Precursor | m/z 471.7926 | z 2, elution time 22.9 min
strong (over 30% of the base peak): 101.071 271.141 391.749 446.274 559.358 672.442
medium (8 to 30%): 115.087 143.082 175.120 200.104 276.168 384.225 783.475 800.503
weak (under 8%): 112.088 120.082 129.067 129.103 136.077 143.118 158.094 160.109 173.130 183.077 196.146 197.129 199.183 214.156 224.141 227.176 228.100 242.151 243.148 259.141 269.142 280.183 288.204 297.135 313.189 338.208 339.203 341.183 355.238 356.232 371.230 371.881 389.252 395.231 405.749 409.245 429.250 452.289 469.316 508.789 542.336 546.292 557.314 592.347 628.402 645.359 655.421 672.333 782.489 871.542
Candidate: AAQLLGITR, almost certain
Calculated monoisotopic mass: 941.5658 Da
Precursor mass error: +5.1 ppm
Order taken from the database: none
Annotation:
- y_4+, 446.274
- y_5+, 559.358
- y_6+, 672.442
- imm(Q), 101.071
- b_3+, 271.141
- y_7-H2O++, 391.749
- y_7+, 800.503
- b_2+, 143.082
- a_2+, 115.087
- b_4+, 384.225
- y_1+, 175.120
- y_7-NH3+, 783.475
- internal-AQ, 200.104
- y_2+, 276.168
- y_3+, 389.252
- internal-QL-CO, 214.156
- y_2-NH3+, 259.141
- internal-AQL, 313.189
- internal-QL, 242.151
- a_3+, 243.148
- y_5++, 280.183
- a_4+, 356.232
- y_4-NH3+, 429.250
- y_8+, 871.542
- internal-LL, 227.176
- y_1-NH3+, 158.094
- internal-LL-CO, 199.183
- y_5-NH3+, 542.336
- y_6-NH3+, 655.421
- imm(R-NH3), 112.088
- internal-QLL, 355.238
- y_7-H2O+, 782.489

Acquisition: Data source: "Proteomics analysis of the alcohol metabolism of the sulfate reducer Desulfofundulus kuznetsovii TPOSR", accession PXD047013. Material from Desulfofundulus sp. TPOSR was analysed. The peptides result from digestion with trypsin. Acquisition: HCD on Orbitrap Exploris 480.